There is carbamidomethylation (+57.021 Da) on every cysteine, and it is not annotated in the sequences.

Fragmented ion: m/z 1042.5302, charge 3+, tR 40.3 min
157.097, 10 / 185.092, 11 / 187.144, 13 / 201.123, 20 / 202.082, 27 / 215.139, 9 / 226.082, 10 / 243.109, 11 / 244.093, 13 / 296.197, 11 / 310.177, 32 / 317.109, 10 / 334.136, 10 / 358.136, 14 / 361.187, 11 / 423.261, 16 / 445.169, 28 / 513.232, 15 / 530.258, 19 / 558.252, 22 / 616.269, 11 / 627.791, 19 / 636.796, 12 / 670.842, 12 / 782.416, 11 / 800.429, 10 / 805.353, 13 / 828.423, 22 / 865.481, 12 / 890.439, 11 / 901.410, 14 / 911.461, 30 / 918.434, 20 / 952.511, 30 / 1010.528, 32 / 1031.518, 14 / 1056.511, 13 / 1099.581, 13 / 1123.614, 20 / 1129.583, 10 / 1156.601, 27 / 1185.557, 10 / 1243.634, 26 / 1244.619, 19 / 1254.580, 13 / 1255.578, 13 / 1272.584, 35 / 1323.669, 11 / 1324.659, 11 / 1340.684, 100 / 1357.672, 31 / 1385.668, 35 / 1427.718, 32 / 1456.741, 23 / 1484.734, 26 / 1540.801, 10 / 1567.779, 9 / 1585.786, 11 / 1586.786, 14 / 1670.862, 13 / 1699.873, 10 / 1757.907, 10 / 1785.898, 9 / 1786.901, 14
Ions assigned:
310.18,y2+ +YK
423.26,y3+ +I
865.48,y7+
952.51,y8+ +S
1099.58,y9+ +F
1156.60,y10+ +G
1243.63,y11+ +S
1340.68,y12+ +P
670.84,y12++
1427.72,y13+ +S
1540.80,y14+ +L
202.08,b2+ +NS
317.11,b3+ +D
445.17,b4+ +Q
558.25,b5+ +L
1056.51,b9+
1185.56,b10+ +E
1272.58,b11+ +S
636.80,b11++
1385.67,b12+ +I
1484.73,b13+ +V
1585.79,b14+ +T
1785.90,b16+ +LS
1323.67,y12-NH3+
1254.58,b11-H2O+
627.79,b11-H2O++
1567.78,b14-H2O+
530.26,a5+
1357.67,a12+
1456.74,a13+
1757.91,a16+
157.10,int SP-CO
185.09,int SP
187.14,int TL-CO
201.12,int SI
215.14,int TL
244.09,int DQ
1255.58,b11-H2O+ M+1
1586.79,b14+ M+1
1786.90,b16+ M+1
Candidate sequences:
1. NSDQLVENRESIVTLSPSGFSTNNLIYK, probability 0.99
Mods: none
Chemical formula: C135H217N37O48
Intensity explained: 70%
Protein: PKD domain containing protein (Fjoh_0603, A5FMD3)
Location: 233-260
Order not fixed by the main ion series: N1-S2, V6-R9, T22-L25, Y27-K28

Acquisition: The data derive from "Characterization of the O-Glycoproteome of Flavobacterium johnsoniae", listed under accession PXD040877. Material from Flavobacterium johnsoniae UW101 was analysed. Cells fractionated into membrane, soluble and culture fluid; SDS-PAGE, 12 gel bands excised, in-gel trypsin digestion; label-free LC-MS/MS on Orbitrap Fusion Lumos. Conditions of this sample: strain: UW101; extract: SDS-PAGE gel bands, trypsin digest. Enzyme used for proteolysis: trypsin. Acquisition instrument: Orbitrap Fusion Lumos.